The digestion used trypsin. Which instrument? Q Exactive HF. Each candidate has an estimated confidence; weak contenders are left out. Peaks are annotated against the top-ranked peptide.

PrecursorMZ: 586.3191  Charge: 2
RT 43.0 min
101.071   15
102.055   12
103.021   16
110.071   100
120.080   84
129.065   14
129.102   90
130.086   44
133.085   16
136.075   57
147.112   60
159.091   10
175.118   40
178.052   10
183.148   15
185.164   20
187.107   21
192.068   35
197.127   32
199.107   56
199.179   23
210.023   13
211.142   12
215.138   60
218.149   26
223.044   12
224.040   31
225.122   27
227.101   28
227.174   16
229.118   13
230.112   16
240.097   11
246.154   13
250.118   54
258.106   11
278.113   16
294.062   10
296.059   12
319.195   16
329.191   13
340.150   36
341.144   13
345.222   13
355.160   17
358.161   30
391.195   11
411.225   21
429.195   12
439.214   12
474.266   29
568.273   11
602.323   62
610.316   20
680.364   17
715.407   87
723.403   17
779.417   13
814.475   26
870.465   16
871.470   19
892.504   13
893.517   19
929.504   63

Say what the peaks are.
m/z 101.071: imm Q
m/z 102.055: a1
m/z 175.118: y1
m/z 215.138: a2
m/z 225.122: b2-H2O
m/z 246.154: y2
m/z 340.150: b3-H2O
m/z 345.222: y3
m/z 358.161: b3
m/z 439.214: b4-H2O
m/z 474.266: y4
m/z 602.323: y5
m/z 680.364: b6-H2O
m/z 715.407: y6
m/z 814.475: y7
m/z 929.504: y8

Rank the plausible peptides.
ELDVLQEVAR
Assignment confidence: 99%

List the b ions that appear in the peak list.
b3.

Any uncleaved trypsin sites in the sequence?
None present.